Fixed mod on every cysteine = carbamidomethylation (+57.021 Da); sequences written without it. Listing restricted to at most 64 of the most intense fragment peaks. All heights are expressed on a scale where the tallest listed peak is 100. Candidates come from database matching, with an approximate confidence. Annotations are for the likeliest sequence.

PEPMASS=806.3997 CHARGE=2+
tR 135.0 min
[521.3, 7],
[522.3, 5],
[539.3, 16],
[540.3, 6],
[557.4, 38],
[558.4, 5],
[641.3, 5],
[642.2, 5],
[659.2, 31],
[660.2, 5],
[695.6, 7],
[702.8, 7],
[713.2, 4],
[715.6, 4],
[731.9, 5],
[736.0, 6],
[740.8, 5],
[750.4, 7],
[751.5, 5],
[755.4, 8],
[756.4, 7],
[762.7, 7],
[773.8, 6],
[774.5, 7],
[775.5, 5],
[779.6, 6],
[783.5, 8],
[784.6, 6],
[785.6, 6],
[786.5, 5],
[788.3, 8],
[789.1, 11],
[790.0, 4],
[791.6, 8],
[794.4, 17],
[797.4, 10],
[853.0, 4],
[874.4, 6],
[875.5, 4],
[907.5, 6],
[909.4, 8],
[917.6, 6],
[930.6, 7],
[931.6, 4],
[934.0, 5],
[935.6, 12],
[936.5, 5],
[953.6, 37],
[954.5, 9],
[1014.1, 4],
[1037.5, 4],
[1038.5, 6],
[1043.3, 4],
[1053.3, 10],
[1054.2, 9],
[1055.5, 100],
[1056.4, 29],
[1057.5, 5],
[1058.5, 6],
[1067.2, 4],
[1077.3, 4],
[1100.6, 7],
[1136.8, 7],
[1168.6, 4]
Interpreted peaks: 659.2 y5, 1055.5 y9, 1168.6 y10, 557.4 b5, 783.5 b7, 953.6 b9, 1100.6 b10, 641.3 y5-H2O, 642.2 y5-NH3, 755.4 y6-NH3, 1037.5 y9-H2O, 1038.5 y9-NH3, 539.3 b5-H2O, 935.6 b9-H2O, 797.4 precursor-H2O^2+, 558.4 b5 isotope, 660.2 y5 isotope, 954.5 b9 isotope, 1056.4 y9 isotope
Top hit: QLTTLPEGIFDTNY
P(correct): 0.90
Could also be: none close
Modifications: none
Formula: C73H110N16O25
Error: +1.3 ppm
Bond coverage: 5 of 13
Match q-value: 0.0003
Protein: Carboxypeptidase N subunit 2 (CPN2, P22792)
Protein positions: 372-385
Species: Homo sapiens
Cleavage: one end was not made by the enzyme

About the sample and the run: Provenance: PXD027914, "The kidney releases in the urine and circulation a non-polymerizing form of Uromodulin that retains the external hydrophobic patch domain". The sample was prepared from Homo sapiens. Conditions of this sample: method: Orbitrap Fusion Lumos, chymotrypsin digest, CID. Digestion was done with chymotrypsin. Fragmentation | CID. Fragment m/z values are accurate only to about 0.5.